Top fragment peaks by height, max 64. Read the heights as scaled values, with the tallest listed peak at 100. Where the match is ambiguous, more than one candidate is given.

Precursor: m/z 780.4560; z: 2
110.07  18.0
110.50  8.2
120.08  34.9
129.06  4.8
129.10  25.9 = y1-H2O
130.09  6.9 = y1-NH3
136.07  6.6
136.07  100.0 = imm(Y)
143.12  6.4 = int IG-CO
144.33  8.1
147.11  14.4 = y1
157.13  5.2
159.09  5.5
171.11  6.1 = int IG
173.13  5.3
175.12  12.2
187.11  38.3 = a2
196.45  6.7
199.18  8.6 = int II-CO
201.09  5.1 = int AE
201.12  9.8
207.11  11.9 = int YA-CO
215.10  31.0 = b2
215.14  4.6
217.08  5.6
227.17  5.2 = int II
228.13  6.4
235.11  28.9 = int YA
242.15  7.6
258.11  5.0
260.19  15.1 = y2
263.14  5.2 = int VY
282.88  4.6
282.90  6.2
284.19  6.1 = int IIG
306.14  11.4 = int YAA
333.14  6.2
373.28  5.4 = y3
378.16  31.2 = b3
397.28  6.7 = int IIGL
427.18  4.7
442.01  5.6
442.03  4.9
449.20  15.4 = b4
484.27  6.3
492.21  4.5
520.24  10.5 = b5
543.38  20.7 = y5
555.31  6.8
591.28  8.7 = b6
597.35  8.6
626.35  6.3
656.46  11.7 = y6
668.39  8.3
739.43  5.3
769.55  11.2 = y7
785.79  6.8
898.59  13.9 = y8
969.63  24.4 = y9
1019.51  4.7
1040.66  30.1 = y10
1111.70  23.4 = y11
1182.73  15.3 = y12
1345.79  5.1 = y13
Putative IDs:
1. DVYAAAAEIIGLILK (confident)
PTMs: none; Formula: C73H122N16O21; Precursor mass error: +0.3 ppm; Matched intensity: 70%; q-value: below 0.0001; Protein: DNA-dependent protein kinase catalytic subunit (PRKDC, A0A671UDM0); Position in protein: 2272-2286; Taxon: Sparus aurata; Measured neutral mass: 1558.897 Da

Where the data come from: Organism(s): Sparus aurata. Proteins were digested with trypsin. Instrument = Q Exactive.